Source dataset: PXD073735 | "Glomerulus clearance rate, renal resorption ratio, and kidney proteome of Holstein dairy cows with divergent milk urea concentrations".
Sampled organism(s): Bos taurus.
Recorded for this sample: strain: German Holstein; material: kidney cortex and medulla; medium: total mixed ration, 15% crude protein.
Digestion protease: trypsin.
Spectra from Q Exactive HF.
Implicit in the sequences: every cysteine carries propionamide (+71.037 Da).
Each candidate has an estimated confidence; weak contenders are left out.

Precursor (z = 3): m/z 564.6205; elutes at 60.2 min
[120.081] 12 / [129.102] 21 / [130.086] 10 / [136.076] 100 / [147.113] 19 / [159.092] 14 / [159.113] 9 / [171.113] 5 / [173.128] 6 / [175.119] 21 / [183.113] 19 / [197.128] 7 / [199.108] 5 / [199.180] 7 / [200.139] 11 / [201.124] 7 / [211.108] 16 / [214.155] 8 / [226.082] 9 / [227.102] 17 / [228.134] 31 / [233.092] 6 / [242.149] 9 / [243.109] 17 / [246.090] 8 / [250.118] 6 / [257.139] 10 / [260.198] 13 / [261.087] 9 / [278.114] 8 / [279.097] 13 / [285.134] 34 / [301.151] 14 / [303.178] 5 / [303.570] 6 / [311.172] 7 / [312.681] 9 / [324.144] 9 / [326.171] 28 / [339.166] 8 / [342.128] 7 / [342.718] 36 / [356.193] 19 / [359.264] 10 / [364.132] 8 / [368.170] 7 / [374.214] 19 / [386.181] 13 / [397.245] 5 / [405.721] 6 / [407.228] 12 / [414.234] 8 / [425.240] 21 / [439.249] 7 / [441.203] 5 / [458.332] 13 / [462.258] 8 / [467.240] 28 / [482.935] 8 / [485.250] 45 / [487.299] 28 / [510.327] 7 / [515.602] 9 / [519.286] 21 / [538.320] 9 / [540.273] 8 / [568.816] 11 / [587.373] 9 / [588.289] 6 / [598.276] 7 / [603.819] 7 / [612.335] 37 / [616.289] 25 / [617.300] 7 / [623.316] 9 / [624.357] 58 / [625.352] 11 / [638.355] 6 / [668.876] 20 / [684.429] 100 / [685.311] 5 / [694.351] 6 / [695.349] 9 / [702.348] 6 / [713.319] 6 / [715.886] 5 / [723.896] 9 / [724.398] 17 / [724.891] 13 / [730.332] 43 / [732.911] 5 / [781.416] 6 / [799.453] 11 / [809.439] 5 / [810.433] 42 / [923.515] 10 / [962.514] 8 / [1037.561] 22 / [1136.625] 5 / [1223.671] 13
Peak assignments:
y1 147.113
y2 260.198
y3 359.264
y4 458.332
y5 587.373
y6 684.429
y6²⁺ 342.718
y7 799.453
y8 962.514
b2 285.134
b3 386.181
b4 485.250
b5 616.289
b6 730.332
y1-H2O 129.102
y1-NH3 130.086
y12-H2O²⁺ 695.349
b3-H2O 368.170
b4-H2O 467.240
b5-H2O 598.276
a2 257.139
internal PEV 326.171
internal DPE 342.128
internal PEVV 425.240
internal PEVVL 538.320
F immonium 120.081
Y immonium 136.076
Plausible peptides:
1. HFTVMNYDPEVVLK (0.99)
Formula: C78H118N18O22S
Theoretical neutral mass: 1690.8389 Da
Error: +0.5 ppm
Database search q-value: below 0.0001
Protein: Tubulin tyrosine ligase like 12 (TTLL12, Q08E58)
Position in protein: 522-535
Measured neutral mass: 1690.840 Da